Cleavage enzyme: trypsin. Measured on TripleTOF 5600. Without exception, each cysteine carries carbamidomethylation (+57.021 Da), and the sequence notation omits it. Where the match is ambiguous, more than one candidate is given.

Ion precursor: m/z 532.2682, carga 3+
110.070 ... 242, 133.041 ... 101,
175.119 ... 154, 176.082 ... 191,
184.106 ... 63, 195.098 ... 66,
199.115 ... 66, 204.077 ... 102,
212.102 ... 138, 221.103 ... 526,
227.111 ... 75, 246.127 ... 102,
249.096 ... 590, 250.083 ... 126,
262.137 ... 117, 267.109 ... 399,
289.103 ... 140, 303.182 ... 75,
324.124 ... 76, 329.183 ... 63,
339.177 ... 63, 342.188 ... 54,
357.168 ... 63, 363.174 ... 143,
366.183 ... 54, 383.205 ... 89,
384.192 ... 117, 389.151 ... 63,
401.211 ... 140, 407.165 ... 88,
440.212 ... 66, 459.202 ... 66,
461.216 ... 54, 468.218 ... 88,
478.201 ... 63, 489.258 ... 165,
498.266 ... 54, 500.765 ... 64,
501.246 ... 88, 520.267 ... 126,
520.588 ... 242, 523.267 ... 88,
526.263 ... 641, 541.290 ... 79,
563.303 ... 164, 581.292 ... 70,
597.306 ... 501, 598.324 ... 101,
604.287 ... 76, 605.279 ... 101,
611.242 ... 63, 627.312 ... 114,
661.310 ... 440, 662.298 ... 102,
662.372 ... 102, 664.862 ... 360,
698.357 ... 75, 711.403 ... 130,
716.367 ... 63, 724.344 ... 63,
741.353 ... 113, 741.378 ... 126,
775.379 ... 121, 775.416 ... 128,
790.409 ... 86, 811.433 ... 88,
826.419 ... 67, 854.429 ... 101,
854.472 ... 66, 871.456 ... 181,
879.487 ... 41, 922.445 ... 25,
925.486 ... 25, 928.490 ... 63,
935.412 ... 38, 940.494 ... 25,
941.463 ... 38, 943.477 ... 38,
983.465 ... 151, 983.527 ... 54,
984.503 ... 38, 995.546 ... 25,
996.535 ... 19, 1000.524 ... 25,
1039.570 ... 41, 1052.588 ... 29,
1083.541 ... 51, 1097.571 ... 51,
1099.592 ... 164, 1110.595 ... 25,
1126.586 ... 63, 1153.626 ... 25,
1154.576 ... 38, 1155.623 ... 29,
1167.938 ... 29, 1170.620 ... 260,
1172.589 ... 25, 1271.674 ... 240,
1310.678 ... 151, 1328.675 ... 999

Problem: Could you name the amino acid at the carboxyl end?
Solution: That is arginine (R).

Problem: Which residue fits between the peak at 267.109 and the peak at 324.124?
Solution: The separation is 57.015, consistent with glycine (G) at residue mass 57.021.

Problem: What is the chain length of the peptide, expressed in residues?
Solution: The peptide is 14 residues long.

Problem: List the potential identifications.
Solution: EHGTAVEINSRPER
Match probability: 99%

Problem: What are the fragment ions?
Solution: {"175.12": "y1+", "401.21": "y3+", "871.46": "y7+", "1000.52": "y8+", "500.77": "y8++", "1099.59": "y9+", "1170.62": "y10+", "1271.67": "y11+", "1328.68": "y12+", "664.86": "y12++", "489.26": "y13+++", "267.11": "b2+", "324.12": "b3+", "724.34": "b7+", "383.21": "y3-H2O+", "384.19": "y3-NH3+", "627.31": "y5-NH3+", "741.35": "y6-NH3+", "854.43": "y7-NH3+", "983.47": "y8-NH3+", "541.29": "y9-H2O++", "1153.63": "y10-NH3+", "1310.68": "y12-H2O+", "249.10": "b2-H2O+", "407.17": "b4-H2O+", "478.20": "b5-H2O+", "526.26": "precursor-H2O+++", "329.18": "internal GTAV", "110.07": "H immonium"}